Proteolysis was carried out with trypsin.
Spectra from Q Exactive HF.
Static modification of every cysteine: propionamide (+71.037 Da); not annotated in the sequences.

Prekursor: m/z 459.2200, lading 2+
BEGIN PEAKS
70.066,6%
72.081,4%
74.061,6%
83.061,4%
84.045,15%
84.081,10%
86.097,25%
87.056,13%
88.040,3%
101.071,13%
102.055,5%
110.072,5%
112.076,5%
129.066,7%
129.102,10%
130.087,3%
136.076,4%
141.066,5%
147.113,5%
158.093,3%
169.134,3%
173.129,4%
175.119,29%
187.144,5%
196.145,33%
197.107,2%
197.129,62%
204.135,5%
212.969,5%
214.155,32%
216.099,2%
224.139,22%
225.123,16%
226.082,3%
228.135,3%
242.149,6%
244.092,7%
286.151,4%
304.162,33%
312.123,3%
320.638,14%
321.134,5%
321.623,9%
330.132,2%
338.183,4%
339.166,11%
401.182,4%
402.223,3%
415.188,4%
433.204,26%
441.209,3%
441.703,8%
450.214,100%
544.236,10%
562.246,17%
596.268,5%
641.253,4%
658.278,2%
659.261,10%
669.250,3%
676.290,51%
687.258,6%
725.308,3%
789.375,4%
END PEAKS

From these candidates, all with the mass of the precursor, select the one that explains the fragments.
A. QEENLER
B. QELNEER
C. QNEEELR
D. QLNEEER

D, namely QLNEEER. Counting the matched b and y ions gives 3 for A, 4 for B, 2 for C and 7 for D.

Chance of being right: 0.99
Peak annotations: 84.045 (Imm-E-H2O), 86.097 (Imm-L/I), 87.056 (Imm-N), 101.071 (a1), 102.055 (Imm-E), 158.093 (y1-NH3), 175.119 (y1), 214.155 (a2), 216.099 (internal NE-CO), 224.139 (b2-H2O), 225.123 (b2-NH3), 226.082 (internal NE-H2O), 228.135 (internal LN), 242.149 (b2), 244.092 (internal NE), 286.151 (y2-H2O), 304.162 (y2), 330.132 (y5-NH3++), 338.183 (b3-H2O), 339.166 (b3-NH3), 433.204 (y3), 450.214 (parent-H2O++), 544.236 (y4-H2O), 562.246 (y4), 596.268 (b5-H2O), 658.278 (y5-H2O), 659.261 (y5-NH3), 676.290 (y5), 725.308 (b6-H2O), 789.375 (y6)